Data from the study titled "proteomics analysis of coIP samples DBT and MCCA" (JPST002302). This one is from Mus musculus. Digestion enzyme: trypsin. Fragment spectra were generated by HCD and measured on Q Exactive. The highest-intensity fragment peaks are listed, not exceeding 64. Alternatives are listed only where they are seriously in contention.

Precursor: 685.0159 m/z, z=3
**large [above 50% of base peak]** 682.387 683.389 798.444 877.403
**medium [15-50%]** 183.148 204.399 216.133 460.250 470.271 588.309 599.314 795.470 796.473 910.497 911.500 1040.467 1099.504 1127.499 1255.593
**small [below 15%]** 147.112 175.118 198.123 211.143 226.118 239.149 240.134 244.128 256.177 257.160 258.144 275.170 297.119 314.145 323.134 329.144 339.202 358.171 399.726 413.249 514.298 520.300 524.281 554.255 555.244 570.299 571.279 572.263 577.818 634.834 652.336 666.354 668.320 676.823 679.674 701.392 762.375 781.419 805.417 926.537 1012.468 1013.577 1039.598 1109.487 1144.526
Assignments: 147.112 y1, 183.148 int. PI-CO, 198.123 int. SK-H2O, 211.143 int. PI, 216.133 int. SK, 239.149 b2-NH3, 256.177 b2, 257.160 y2-H2O, 258.144 y2-NH3, 275.170 y2, 314.145 int. QGQ, 339.202 int. PIQ, 399.726 y7²⁺, 460.250 y4, 470.271 b4, 524.281 int. PIQGQ, 555.244 b9-H2O²⁺, 571.279 y5-NH3, 588.309 y5, 599.314 b5, 652.336 int. PIQGQQ, 676.823 b11²⁺, 701.392 y6, 762.375 b6, 781.419 y7-NH3, 798.444 y7, 877.403 b7, 926.537 y8, 1012.468 a8, 1013.577 y9, 1040.467 b8, 1099.504 a9, 1109.487 b9-H2O, 1127.499 b9, 1255.593 b10
Candidates:
* VRVDEYDYSKPIQGQQK [near certain]
Elemental formula: C90H141N25O30
Calculated monoisotopic mass: 2052.0276 Da
Bonds covered: 13 of 16
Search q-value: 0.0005
Taxon: Mus musculus